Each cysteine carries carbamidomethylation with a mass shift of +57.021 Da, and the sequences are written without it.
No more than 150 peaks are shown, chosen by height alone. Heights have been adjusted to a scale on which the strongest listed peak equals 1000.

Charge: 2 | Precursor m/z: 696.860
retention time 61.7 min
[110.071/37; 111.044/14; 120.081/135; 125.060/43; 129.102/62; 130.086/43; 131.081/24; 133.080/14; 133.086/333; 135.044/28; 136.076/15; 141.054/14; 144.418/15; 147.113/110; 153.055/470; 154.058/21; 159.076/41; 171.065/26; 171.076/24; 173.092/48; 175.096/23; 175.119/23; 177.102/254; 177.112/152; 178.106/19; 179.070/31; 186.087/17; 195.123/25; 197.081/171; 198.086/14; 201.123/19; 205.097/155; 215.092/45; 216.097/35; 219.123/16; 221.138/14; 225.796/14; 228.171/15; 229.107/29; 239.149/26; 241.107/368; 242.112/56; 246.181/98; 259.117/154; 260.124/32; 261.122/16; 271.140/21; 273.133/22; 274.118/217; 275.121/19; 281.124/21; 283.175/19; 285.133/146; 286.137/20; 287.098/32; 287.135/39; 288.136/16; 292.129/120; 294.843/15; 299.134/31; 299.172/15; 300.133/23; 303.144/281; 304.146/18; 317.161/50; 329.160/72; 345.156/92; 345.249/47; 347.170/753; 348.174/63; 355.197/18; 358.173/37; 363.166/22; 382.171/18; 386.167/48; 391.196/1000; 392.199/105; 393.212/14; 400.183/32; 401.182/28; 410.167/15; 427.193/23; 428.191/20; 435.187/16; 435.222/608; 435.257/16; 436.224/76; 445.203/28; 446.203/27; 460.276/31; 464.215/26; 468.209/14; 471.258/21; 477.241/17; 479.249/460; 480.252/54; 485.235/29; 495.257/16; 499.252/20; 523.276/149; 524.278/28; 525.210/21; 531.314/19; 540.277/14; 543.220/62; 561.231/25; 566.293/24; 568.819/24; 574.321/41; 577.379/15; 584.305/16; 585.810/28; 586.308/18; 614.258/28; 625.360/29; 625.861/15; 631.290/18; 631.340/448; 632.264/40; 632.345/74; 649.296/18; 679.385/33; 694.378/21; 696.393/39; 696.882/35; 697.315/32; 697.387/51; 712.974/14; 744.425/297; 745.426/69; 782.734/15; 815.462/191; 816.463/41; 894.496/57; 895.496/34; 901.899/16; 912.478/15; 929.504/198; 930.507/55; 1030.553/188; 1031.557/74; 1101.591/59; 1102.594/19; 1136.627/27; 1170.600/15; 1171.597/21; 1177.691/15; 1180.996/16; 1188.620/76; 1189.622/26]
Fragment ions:
m/z 120.081: F immonium
m/z 129.102: y(1)-H2O
m/z 130.086: y(1)-NH3
m/z 147.113: y(1)
m/z 177.102: a(2)
m/z 178.106: a(2) M+1
m/z 205.097: b(2)
m/z 228.171: y(2)-H2O
m/z 242.112: internal SAT-H2O
m/z 246.181: y(2)
m/z 260.124: internal SAT
m/z 274.118: b(3)-H2O
m/z 275.121: b(3)-H2O M+1
m/z 287.098: internal GND
m/z 287.135: internal ATN
m/z 288.136: internal ATN M+1
m/z 292.129: b(3)
m/z 299.172: internal NAI
m/z 345.156: b(4)-H2O
m/z 345.249: y(3)
m/z 358.173: internal ATNA
m/z 363.166: b(4)
m/z 386.167: internal GNDV
m/z 400.183: internal IGND
m/z 460.276: y(4)
m/z 464.215: b(5)
m/z 561.231: b(6)-NH3
m/z 574.321: y(5)
m/z 585.810: y(12)-H2O^2
m/z 586.308: y(12)-H2O^2 M+1
m/z 631.340: y(6)
m/z 632.264: b(7)-NH3
m/z 632.345: y(6) M+1
m/z 649.296: b(7)
m/z 744.425: y(7)
m/z 745.426: y(7) M+1
m/z 815.462: y(8)
m/z 816.463: y(8) M+1
m/z 912.478: y(9)-NH3
m/z 929.504: y(9)
m/z 930.507: y(9) M+1
m/z 1030.553: y(10)
m/z 1031.557: y(10) M+1
m/z 1101.591: y(11)
m/z 1102.594: y(11) M+1
m/z 1171.597: y(12)-NH3
m/z 1188.620: y(12)
m/z 1189.622: y(12) M+1
First choice: GFSATNAIGNDVVK
Match probability: 99%
Calculated monoisotopic mass: 1391.7045 Da
Intensity explained: 34%
Bonds covered: 12 of 13
From protein: Phosphotransferase (A0A0F7SGR4)
Measured neutral mass: 1391.705 Da
Residues whose order the peaks leave open: G1-F2

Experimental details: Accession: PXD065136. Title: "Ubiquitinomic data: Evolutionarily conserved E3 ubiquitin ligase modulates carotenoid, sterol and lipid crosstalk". Organism of origin: Phaffia rhodozyma. The enzyme used for digestion was trypsin. Fragmentation by HCD; spectra measured on Q Exactive HF-X.